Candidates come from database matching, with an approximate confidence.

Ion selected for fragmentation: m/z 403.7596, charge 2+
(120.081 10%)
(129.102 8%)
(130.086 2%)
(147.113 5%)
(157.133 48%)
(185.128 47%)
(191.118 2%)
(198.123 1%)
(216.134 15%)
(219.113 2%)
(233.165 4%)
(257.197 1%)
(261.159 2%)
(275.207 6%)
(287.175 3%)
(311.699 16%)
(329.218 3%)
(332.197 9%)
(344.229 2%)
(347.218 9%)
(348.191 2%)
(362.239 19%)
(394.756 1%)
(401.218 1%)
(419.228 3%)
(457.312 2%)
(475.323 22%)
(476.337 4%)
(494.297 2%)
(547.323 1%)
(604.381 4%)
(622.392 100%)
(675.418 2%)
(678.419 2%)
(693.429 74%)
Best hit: IAFLSKK (99%)
Mods: none | Mass error: -1.9 ppm | Matched intensity: 97% | Bonds covered: 6 of 6 | Order not shown by the fragments: none
Identified fragments: 120.081 imm F | 129.102 y1-H2O | 130.086 y1-NH3 | 147.113 y1 | 157.133 a2 | 185.128 b2 | 191.118 int AF-CO | 198.123 int SK-H2O | 216.134 int SK | 219.113 int AF | 233.165 int FL-CO | 257.197 y2-H2O | 261.159 int FL | 275.207 y2 | 311.699 y5++ | 329.218 int LSK | 332.197 b3 | 344.229 y3-H2O | 347.218 y6++ | 348.191 int FLS | 362.239 y3 | 394.756 parent-H2O++ | 419.228 int AFLS | 457.312 y4-H2O | 475.323 y4 | 604.381 y5-H2O | 622.392 y5 | 675.418 y6-H2O | 693.429 y6

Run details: Sample conditions: run type: standard. Spectra were acquired by HCD fragmentation. Source: synthetic peptides.